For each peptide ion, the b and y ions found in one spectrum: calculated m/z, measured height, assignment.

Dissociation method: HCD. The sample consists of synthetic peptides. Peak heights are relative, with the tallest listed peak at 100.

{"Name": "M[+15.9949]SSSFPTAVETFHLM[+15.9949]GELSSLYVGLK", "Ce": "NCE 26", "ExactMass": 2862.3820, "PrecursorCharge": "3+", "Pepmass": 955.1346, "m_z": [147.113, 235.075, 317.218, 322.107, 409.139, 416.287, 556.207, 579.350, 779.466, 781.916, 866.498, 905.974, 970.495, 1020.030, 1055.548, 1106.072, 1154.598, 1165.646, 1228.133, 1271.649, 1312.682, 1315.165, 1358.681, 1425.766, 1562.825, 1709.893], "intensity": [1, 31, 7, 10, 6, 4, 7, 1, 1, 3, 1, 3, 7, 9, 6, 7, 100, 3, 12, 12, 4, 9, 3, 3, 3, 1], "ion": ["y1", "b2", "y3", "b3", "b4", "y4", "b5", "y5", "y7", "y14++", "y8", "y16++", "y17++", "y18++", "y19++", "y20++", "y21++", "y11", "y22++", "y23++", "y12", "y24++", "y25++", "y13", "y14", "y15"]}

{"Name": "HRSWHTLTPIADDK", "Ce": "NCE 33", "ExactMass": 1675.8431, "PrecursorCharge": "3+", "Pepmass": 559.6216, "m_z": [147.113, 262.140, 329.674, 352.672, 377.167, 380.198, 403.196, 436.740, 448.204, 459.738, 487.264, 510.262, 558.789, 561.288, 567.279, 615.331, 650.849, 658.341, 704.338, 708.363, 759.388, 765.876, 805.385, 872.472, 918.469, 973.520, 1019.517], "intensity": [42, 84, 14, 44, 17, 17, 50, 40, 37, 21, 8, 24, 10, 11, 20, 6, 4, 100, 32, 13, 38, 6, 3, 18, 8, 15, 11], "ion": ["y1", "y2", "y6++", "b5++", "y3", "y7++", "b6++", "y8++", "y4", "b7++", "y9++", "b8++", "b9++", "y5", "b4", "b10++", "b11++", "y6", "b5", "b12++", "y7", "b13++", "b6", "y8", "b7", "y9", "b8"]}

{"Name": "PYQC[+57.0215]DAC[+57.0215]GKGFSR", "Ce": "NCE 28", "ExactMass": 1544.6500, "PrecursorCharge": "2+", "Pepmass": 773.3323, "m_z": [175.119, 261.123, 262.151, 389.182, 406.198, 409.219, 441.716, 466.241, 549.213, 579.245, 594.336, 643.274, 651.357, 664.240, 724.806, 735.277, 811.388, 882.425, 895.307, 952.329, 997.452, 1080.424, 1137.445, 1157.483, 1284.514, 1285.541, 1371.546, 1448.604], "intensity": [11, 43, 12, 56, 2, 8, 3, 52, 14, 12, 11, 100, 31, 34, 100, 9, 35, 60, 6, 2, 41, 19, 2, 96, 5, 56, 3, 16], "ion": ["y1", "b2", "y2", "b3", "y7++", "y3", "y8++", "y4", "b4", "y10++", "y5", "y11++", "y6", "b5", "y12++", "b6", "y7", "y8", "b7", "b8", "y9", "b9", "b10", "y10", "b11", "y11", "b12", "y12"]}

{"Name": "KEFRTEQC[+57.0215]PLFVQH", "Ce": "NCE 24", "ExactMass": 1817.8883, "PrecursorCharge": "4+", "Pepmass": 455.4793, "m_z": [156.077, 265.640, 284.135, 360.503, 370.708, 383.204, 460.235, 530.272, 540.251, 588.777, 643.356, 645.319, 740.409], "intensity": [16, 6, 6, 5, 3, 14, 12, 50, 100, 19, 2, 17, 2], "ion": ["y1", "y4++", "y2", "b8+++", "y6++", "y3", "b7++", "y4", "b8++", "b9++", "y5", "b10++", "y6"]}